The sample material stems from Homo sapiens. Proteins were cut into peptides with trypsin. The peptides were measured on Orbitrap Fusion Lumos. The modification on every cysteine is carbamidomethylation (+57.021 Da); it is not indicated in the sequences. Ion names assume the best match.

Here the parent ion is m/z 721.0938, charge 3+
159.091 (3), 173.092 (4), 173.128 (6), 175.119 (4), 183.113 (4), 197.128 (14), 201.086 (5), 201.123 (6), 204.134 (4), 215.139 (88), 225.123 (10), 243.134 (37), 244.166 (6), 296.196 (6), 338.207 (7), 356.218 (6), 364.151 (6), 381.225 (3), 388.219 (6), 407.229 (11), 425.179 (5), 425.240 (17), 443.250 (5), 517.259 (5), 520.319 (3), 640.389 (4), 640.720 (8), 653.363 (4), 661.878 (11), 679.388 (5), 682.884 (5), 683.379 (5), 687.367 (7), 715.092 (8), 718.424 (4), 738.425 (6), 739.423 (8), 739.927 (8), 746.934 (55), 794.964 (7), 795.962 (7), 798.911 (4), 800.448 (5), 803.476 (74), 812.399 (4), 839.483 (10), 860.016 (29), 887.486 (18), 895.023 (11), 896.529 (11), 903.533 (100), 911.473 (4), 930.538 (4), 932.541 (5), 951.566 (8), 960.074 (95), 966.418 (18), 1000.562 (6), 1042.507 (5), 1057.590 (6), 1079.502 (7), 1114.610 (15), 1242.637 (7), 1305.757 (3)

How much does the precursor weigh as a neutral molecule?
2160.260 Da, which is the difference m/z − 1.00728 multiplied by 3.

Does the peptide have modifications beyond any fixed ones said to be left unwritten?
No, none to report.

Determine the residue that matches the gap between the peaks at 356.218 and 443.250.
The peaks are 87.032 apart, matching serine (S) with residue mass 87.032.

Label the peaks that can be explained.
204.134: y2 +GK; 679.388: y6; 932.541: y8 +PR; 661.878: y11^2 +PHR; 718.424: y12^2 +L; 746.934: y13^2 +G; 803.476: y14^2 +L; 860.016: y15^2 +I; 903.533: y16^2 +S; 960.074: y17^2 +L; 640.389: y17^3; 243.134: b2 +EI; 356.218: b3 +L; 443.250: b4 +S; 653.363: y11-NH3^2; 738.425: y13-NH3^2; 794.964: y14-NH3^2; 895.023: y16-NH3^2; 951.566: y17-NH3^2; 225.123: b2-H2O; 338.207: b3-H2O; 425.240: b4-H2O; 215.139: a2; 715.092: prec-H2O^3; 173.128: internal LS-CO; 183.113: internal LS-H2O; 201.123: internal LS

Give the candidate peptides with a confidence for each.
{"EILSILGLPHRPRPHLQGK": "99%"}